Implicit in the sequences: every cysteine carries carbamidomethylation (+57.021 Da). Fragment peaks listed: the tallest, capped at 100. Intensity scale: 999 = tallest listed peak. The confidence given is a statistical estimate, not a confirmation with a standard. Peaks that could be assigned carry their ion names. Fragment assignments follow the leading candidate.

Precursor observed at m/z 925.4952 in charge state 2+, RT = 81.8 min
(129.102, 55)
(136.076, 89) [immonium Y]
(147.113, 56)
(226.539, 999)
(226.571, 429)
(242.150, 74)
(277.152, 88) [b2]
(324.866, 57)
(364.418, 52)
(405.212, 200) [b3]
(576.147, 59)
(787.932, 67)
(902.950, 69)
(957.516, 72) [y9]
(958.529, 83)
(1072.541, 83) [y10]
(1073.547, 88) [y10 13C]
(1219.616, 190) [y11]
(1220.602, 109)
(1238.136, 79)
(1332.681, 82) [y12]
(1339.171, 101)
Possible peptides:
1. YIQILFDGQQEIVGAR - high
Modified residues: none
Matched intensity: 28%
Bonds covered: 6 of 15
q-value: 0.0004
Measured neutral mass: 1848.976 Da

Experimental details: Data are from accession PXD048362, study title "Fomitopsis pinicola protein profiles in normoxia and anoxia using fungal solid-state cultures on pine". Organism: Fomitopsis pinicola. Protease: trypsin. Instrument used: Orbitrap Exploris 480.